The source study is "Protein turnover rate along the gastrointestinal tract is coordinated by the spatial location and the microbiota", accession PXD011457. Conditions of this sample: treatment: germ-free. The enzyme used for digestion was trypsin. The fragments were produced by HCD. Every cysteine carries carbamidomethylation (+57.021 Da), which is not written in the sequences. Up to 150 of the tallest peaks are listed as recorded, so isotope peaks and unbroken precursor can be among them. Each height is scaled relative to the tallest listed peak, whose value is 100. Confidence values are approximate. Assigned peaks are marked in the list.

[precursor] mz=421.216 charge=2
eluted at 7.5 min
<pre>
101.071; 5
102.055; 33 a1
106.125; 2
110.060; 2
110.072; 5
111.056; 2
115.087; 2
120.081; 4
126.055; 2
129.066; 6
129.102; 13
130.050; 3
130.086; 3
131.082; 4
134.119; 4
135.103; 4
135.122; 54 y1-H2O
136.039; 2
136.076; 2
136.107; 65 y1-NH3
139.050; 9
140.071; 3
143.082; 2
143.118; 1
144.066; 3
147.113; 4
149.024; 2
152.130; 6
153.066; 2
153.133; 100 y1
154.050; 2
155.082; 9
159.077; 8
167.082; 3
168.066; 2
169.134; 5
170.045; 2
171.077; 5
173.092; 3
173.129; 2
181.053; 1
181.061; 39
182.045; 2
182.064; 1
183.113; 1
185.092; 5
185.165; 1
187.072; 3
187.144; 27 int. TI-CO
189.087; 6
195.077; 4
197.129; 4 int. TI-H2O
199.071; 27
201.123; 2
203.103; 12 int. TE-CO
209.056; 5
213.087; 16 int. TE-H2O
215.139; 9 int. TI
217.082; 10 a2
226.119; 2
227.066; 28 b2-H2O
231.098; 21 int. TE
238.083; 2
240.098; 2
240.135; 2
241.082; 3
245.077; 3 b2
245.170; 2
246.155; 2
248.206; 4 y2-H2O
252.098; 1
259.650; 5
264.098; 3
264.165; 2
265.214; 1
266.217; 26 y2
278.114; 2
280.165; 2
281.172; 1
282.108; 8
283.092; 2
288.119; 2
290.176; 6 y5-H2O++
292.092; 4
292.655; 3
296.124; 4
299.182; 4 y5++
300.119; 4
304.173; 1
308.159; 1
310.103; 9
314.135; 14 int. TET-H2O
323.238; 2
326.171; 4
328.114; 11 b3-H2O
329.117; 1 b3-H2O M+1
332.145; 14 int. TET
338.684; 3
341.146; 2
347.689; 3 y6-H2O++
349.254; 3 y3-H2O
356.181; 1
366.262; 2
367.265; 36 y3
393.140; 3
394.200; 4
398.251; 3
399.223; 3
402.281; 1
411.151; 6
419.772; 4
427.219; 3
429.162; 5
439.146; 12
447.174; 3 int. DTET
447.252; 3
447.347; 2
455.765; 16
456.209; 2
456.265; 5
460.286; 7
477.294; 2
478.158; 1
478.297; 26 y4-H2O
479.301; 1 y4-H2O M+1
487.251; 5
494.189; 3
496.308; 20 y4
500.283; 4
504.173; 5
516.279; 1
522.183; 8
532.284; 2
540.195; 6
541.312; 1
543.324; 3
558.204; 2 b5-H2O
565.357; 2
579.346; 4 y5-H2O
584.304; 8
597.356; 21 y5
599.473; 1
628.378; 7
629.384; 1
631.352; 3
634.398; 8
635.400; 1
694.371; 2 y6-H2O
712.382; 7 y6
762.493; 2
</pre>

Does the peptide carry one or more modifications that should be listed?
Yes - a heavy SILAC label on K7.

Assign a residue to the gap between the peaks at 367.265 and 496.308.
The two peaks differ by 129.043; this matches glutamate (E), residue mass 129.043.

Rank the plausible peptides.
* EDTETIK[Label:13C(6)], very strong

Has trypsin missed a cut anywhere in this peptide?
No, none.

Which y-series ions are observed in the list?
y1, y2, y3, y4, y5 and y6.